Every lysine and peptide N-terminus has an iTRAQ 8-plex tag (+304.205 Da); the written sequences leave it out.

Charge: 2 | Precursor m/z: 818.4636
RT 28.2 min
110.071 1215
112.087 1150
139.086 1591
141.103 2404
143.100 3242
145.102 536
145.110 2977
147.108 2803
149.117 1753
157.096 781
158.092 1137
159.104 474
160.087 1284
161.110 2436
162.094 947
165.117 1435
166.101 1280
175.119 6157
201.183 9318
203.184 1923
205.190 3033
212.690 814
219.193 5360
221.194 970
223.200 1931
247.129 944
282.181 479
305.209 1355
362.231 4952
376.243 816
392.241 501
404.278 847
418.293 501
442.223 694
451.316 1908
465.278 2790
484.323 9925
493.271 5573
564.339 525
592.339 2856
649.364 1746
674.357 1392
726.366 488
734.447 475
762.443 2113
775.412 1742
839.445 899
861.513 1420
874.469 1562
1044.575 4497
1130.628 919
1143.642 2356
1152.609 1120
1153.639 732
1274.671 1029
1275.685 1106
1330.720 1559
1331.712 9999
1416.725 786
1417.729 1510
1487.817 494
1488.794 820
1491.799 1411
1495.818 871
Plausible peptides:
1) GMVGLVTGGASGLGR, 99%
Calculated monoisotopic mass: 1634.9081 Da | Share of listed intensity explained: 35% | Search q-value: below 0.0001 | Protein: 3-hydroxyacyl-CoA dehydrogenase type-2 (A0A3Q1HHQ1) | Organism: Acanthochromis polyacanthus
Ion assignments: 112.09: imm. R-NH3 | 158.09: y1-NH3 | 175.12: y1 | 305.21: tag ion | 362.23: b1 | 465.28: a2 | 493.27: b2 | 564.34: a3 | 592.34: b3 | 649.36: b4 | 674.36: y8 | 734.45: a5 | 762.44: b5 | 775.41: y9 | 861.51: b6 | 874.47: y10 | 1044.58: y12 | 1143.64: y13 | 1274.67: y14 | 1275.69: y14 M+1

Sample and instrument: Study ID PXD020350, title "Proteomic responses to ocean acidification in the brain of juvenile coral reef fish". Source species: Acanthochromis polyacanthus. Conditions of this sample: material: whole brain; time: juvenile, 5 weeks old; extract: protein, tryptic peptides, SCX fractionated; mixed channels: control and elevated CO2 (short-term, long-term, inter-generational) for sensitive and tolerant parental phenotypes. Enzyme: trypsin. Instrument = Q Exactive HF.